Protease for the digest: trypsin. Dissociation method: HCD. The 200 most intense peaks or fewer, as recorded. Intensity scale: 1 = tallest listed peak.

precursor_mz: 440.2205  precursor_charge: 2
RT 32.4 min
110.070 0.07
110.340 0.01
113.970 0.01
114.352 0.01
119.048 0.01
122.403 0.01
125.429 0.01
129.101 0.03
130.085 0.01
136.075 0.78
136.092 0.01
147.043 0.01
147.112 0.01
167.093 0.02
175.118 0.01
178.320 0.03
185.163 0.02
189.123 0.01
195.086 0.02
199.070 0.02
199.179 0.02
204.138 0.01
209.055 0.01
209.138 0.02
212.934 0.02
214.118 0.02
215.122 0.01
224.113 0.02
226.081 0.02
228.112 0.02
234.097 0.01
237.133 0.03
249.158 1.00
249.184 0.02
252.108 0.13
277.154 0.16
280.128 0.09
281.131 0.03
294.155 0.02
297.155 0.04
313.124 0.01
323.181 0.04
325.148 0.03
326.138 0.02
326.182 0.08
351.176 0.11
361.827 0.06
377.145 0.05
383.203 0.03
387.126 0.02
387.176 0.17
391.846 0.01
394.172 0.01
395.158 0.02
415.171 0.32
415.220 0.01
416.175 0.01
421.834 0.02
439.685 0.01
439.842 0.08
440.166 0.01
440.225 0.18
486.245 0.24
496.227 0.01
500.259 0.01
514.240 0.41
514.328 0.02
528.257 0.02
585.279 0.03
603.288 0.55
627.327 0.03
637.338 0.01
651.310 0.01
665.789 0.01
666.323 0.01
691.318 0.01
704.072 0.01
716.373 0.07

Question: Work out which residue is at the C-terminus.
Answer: The residue is alanine (A).

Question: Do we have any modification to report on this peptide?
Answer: No.

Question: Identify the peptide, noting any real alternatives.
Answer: YIYGGHVA [fairly high]

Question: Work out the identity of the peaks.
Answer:
110.070: Imm-H
136.075: Imm-Y
167.093: internal GH-CO
189.123: y2
195.086: internal GH
209.138: internal HV-CO
237.133: internal HV
249.158: a2
252.108: internal GGH
277.154: b2
294.155: internal GHV
326.182: y3
351.176: internal GGHV
383.203: y4
415.171: internal YGGH
416.175: internal YGGH isotope
603.288: y6
691.318: b6
716.373: y7